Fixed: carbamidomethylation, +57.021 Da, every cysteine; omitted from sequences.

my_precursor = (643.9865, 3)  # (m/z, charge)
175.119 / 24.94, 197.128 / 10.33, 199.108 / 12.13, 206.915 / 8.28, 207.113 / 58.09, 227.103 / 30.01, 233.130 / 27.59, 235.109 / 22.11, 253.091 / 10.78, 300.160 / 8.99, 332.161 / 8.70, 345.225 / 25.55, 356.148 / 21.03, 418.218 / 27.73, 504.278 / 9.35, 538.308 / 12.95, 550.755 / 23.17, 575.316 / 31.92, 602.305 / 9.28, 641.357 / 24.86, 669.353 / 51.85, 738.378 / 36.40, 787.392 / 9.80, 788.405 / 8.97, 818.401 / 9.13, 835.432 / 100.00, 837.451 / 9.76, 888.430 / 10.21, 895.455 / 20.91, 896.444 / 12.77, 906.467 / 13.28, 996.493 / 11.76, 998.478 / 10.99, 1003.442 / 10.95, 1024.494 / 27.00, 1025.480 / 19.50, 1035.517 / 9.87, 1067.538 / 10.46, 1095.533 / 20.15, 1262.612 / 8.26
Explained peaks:
- 175.119: y1
- 504.278: y4
- 575.316: y5
- 738.378: y6
- 835.432: y7
- 418.218: y7++
- 906.467: y8
- 1035.517: y9
- 538.308: b5
- 669.353: b6
- 895.455: b8
- 1024.494: b9
- 1095.533: b10
- 818.401: y7-NH3
- 641.357: a6
- 996.493: a9
- 1067.538: a10
- 197.128: int PV
- 199.108: int PE-CO
- 207.113: int YA-CO
- 227.103: int PE
- 235.109: int YA
- 332.161: int APY
- 356.148: int PEE
Proposed sequence: GQRPVMPEEAPYAEISR - near certain
Share of listed intensity explained: 74%; Bond coverage: 9 of 16; Source protein: Metallo-beta-lactamase-like protein (Rmet_1644, Q1LMU9); Organism: Cupriavidus metallidurans

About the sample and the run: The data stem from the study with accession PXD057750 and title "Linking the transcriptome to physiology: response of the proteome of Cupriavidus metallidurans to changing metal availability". The origin of the sample is Cupriavidus metallidurans CH34. Cupriavidus metallidurans CH34 and its plasmid-free derivative AE104 were challenged with a toxic metal mix or starved of metals with EDTA and compared with untreated controls. Label-free bottom-up proteomics measured the proteome changes after 3 hours (1.5 cell duplications), in soluble and membrane fractions. Sample details: medium: Tris-buffered mineral salt medium with sodium gluconate. Protease for the digest: trypsin. Acquired on Orbitrap Exploris 480 with HCD.